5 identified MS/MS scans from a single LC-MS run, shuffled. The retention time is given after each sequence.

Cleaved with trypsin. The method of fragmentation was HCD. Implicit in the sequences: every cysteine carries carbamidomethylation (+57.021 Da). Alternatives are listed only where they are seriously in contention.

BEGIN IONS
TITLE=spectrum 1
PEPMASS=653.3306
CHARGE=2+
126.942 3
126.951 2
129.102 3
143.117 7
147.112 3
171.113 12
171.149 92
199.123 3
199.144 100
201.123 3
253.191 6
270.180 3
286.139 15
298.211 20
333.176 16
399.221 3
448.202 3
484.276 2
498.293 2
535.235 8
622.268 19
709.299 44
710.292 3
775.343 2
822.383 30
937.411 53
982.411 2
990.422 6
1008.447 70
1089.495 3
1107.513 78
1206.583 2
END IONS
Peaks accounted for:
* 199.144 = b2
* 171.149 = a2
* 1107.513 = y11
* 1008.447 = y10
* 937.411 = y9
* 709.299 = y7
* 822.383 = y8
* 298.211 = b3
* 622.268 = y6
* 333.176 = y3
* 286.139 = VAD internal
* 171.113 = VA internal
* 535.235 = y5
* 143.117 = VA-CO internal
* 448.202 = y4
* 1089.495 = y11-H2O
* 129.102 = y1-H2O
* 270.180 = VVA internal
* 147.112 = y1
* 399.221 = VADL internal
* 201.123 = LS internal
* 484.276 = b5
* 1206.583 = y12
Rank 1: VVVADLSSSDGEK
Match confidence: 99%
Could also be: none close
RT: 23.5 min

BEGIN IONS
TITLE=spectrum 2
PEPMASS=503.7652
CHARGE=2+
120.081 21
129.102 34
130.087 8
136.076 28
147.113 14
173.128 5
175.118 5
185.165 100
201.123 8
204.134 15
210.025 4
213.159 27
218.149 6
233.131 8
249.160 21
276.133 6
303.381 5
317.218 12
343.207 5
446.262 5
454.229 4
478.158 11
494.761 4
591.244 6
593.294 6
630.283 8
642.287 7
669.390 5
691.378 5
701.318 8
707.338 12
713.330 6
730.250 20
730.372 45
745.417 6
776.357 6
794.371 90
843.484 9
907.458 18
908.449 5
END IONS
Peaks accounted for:
* 185.165 = a2
* 794.371 = y7
* 730.372 = y7-CH4SO
* 129.102 = y1-H2O
* 213.159 = b2
* 907.458 = y8
* 204.134 = y2
* 147.113 = y1
* 707.338 = y6
* 317.218 = y3
* 478.158 = SNM[+15.9949]E internal
* 201.123 = LS internal
* 130.087 = y1-NH3
* 593.294 = y5
* 776.357 = y7-H2O
* 173.128 = LS-CO internal
* 446.262 = y4
* 494.761 = precursor-H2O^2
* 454.229 = y8^2
Rank 1: VLSNM[+15.9949]EIGK
Match confidence: 99%
Could also be: none close
RT: 12.4 min

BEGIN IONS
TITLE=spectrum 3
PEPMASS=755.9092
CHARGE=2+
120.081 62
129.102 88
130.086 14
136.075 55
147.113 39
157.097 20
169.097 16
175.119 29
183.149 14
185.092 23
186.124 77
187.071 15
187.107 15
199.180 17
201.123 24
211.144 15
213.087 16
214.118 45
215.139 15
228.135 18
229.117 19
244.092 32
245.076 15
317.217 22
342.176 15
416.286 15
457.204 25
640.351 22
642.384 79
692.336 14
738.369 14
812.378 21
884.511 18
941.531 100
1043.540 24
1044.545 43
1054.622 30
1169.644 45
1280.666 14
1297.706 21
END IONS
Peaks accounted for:
* 941.531 = y9
* 129.102 = y1-H2O
* 642.384 = y6
* 186.124 = a2
* 214.118 = b2
* 1169.644 = y11
* 147.113 = y1
* 244.092 = QD internal
* 1054.622 = y10
* 457.204 = b4
* 201.123 = DL-CO internal
* 640.351 = y12-H2O^2
* 317.217 = y3
* 1297.706 = y12
* 157.097 = VG internal
* 229.117 = DL internal
* 884.511 = y8
* 228.135 = VQ internal
* 342.176 = b3
* 416.286 = y4
* 211.144 = LP internal
* 187.071 = GE internal
* 130.086 = y1-NH3
* 1280.666 = y12-NH3
* 183.149 = LP-CO internal
Rank 1: NVQDLGELPEVGLK
Match confidence: 99%
Could also be: none close
RT: 51.9 min

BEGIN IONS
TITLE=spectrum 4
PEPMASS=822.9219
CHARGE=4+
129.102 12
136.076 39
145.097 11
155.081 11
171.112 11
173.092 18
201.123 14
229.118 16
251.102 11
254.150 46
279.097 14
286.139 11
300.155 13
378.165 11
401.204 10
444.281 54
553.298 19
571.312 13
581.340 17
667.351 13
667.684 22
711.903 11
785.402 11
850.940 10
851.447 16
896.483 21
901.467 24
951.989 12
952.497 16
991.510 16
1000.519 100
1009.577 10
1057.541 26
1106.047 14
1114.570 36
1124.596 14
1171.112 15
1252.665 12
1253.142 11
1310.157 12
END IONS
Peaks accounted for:
* 1000.519 = y18^2
* 444.281 = y4
* 254.150 = b3-H2O
* 136.076 = imm. Y
* 1114.570 = y20^2
* 1057.541 = y19^2
* 901.467 = y16^2
* 667.684 = y18^3 iso1
* 896.483 = y8
* 553.298 = b6-H2O
* 173.092 = b2
* 581.340 = y5
* 952.497 = y17^2 iso1
* 229.118 = VE internal
* 851.447 = y15^2 iso1
* 991.510 = y18-H2O^2
* 1171.112 = y21^2
* 1124.596 = y10
* 279.097 = DY internal
* 1106.047 = y20-NH3^2
* 201.123 = TV internal
* 667.351 = y18^3
* 300.155 = EGL internal
* 571.312 = b6
* 129.102 = y1-H2O
* 951.989 = y17^2
* 1310.157 = y23^2
* 251.102 = DY-CO internal
* 286.139 = VEG internal
* 171.112 = GL internal
* 378.165 = VDY internal
* 711.903 = y13^2
* 145.097 = a2
* 785.402 = b8
* 155.081 = b2-H2O
* 850.940 = y15^2
* 401.204 = b4
* 1009.577 = y9
Rank 1: ATVEGLVDYLNNPTTYDGLKDISEVHPSIK
Match confidence: 99%
Could also be: none close
RT: 69.0 min

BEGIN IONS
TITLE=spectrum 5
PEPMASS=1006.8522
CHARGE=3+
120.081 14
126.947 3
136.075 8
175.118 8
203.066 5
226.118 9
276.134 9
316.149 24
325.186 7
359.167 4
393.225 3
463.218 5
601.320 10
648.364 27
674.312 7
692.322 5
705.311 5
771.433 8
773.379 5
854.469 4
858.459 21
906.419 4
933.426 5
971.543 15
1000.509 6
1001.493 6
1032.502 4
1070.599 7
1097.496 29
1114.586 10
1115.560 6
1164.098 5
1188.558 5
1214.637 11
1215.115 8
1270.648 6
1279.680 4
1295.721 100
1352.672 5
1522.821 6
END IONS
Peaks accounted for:
* 1295.721 = y12
* 648.364 = y12^2
* 316.149 = b3
* 858.459 = y8
* 971.543 = y9
* 120.081 = imm. F
* 1214.637 = y22^2
* 601.320 = y5
* 1114.586 = y20^2
* 226.118 = PQ internal
* 276.134 = FQ internal
* 136.075 = imm. Y
* 771.433 = y7
* 175.118 = y1
* 1070.599 = y10
* 674.312 = b6-H2O
* 325.186 = NIP internal
* 1001.493 = b9-H2O
* 1000.509 = y18^2
* 773.379 = b7-H2O
* 463.218 = b4
* 692.322 = b6
* 203.066 = b2
* 1164.098 = y21^2
* 906.419 = b8
* 854.469 = y16^2
* 393.225 = y3
Rank 1: SDIFQTVDLYEGQNIPQVISGLHAFAR
Match confidence: 99%
Could also be: none close
RT: 75.5 min